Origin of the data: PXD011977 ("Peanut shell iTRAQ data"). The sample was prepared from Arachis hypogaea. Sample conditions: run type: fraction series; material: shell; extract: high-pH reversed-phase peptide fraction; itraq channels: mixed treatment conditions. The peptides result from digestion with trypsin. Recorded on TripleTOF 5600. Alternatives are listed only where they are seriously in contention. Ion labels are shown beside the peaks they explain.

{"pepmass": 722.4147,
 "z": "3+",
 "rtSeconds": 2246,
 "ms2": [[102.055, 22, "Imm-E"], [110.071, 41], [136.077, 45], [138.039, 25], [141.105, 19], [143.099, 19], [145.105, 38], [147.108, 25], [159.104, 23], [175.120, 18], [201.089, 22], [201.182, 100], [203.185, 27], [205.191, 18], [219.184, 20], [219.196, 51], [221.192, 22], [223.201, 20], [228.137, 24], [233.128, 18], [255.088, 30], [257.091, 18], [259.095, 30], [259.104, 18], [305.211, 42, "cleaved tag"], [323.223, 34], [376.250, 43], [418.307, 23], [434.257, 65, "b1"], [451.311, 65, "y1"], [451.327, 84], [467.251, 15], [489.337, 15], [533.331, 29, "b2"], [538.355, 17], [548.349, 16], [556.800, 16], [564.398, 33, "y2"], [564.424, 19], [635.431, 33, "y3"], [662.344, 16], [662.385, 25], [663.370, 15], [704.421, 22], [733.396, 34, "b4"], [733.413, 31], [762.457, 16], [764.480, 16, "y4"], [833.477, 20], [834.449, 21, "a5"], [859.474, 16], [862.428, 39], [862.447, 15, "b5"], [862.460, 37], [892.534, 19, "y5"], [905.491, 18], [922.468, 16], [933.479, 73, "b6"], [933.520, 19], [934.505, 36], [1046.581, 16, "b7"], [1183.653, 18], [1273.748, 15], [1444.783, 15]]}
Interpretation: [+304.2054]-EVEAEAINLQEALK[+304.2054] (prob. 0.99)
Formula: C81[13C]14H161N23[15N]2O31
Theoretical neutral mass: 2164.2201 Da
Mass error: +1.0 ppm
Intensity explained: 27%
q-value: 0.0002